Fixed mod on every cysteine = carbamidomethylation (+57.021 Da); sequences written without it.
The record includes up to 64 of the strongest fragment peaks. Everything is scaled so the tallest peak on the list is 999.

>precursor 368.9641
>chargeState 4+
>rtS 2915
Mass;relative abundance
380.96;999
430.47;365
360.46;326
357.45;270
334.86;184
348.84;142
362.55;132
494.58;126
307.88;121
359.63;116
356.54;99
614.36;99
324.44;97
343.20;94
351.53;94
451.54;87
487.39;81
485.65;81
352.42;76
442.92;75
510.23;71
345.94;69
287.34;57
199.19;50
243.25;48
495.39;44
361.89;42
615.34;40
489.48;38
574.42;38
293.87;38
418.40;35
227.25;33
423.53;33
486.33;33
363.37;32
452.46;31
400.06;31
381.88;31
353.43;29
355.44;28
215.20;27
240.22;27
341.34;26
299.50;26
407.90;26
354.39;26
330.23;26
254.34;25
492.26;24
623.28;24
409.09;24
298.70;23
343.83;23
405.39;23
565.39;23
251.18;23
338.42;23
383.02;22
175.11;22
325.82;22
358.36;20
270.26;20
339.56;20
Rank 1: KELNEVLSGDKIK
Conf.: 90%
Modifications: none | Formula: C64H113N17O22 | Monoisotopic mass: 1471.8246 Da | Mass error: +1.8 ppm | Bond coverage: 3 of 12 | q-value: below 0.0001 | Measured neutral mass: 1471.827 Da | Stretches of unproven order: K1-E5, S8-K13
Ion assignments:
324.44  y6 2+
380.96  y7 2+
430.47  y8 2+
614.36  b5
307.88  b5 2+
357.45  b6 2+
343.20  a3
485.65  b9 2+ or y9-H2O 2+
615.34  b5 iso1

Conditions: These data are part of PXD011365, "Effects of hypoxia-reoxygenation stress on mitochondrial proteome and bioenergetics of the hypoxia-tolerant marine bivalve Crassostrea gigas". Source organism: Magallana gigas. Experimental condition: material: gill mitochondria; extract: phosphoprotein-enriched mitochondrial proteins. Digestion enzyme: trypsin. The experiment used CID for fragmentation. The fragment scans are low resolution (about ±0.5 m/z).